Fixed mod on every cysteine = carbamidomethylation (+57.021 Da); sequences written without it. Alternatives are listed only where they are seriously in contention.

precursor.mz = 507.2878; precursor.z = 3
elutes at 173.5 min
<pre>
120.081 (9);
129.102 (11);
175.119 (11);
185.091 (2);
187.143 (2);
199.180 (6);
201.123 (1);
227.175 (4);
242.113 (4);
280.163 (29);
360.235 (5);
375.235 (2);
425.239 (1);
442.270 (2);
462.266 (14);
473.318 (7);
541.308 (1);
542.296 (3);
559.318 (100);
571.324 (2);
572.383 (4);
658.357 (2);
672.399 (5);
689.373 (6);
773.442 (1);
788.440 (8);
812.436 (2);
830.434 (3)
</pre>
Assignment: QTVLFSATLPSSIR
Match confidence: very high
PTMs: none | Backbone bonds with an ion: 7 of 13 | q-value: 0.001
Peak labels: 120.081: imm F | 175.119: y1 | 185.091: PS internal | 201.123: TV internal | 280.163: y5^2 | 375.235: y3 | 425.239: b4-NH3 | 442.270: b4 | 462.266: y4 | 541.308: y5-H2O | 542.296: y5-NH3 | 559.318: y5 | 571.324: b5-H2O | 658.357: b6-H2O | 672.399: y6 | 773.442: y7 | 830.434: b8-H2O

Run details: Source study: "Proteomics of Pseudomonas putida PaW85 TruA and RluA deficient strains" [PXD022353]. The biological material was derived from Pseudomonas putida KT2440. The sample: strain: PaW85 (KT2440 isogenic); material: whole cells; genotype: rluA deletion; medium: M9 glucose + casamino acids; time: mid-log phase. enzyme=trypsin. The measurements were made on LTQ Orbitrap XL.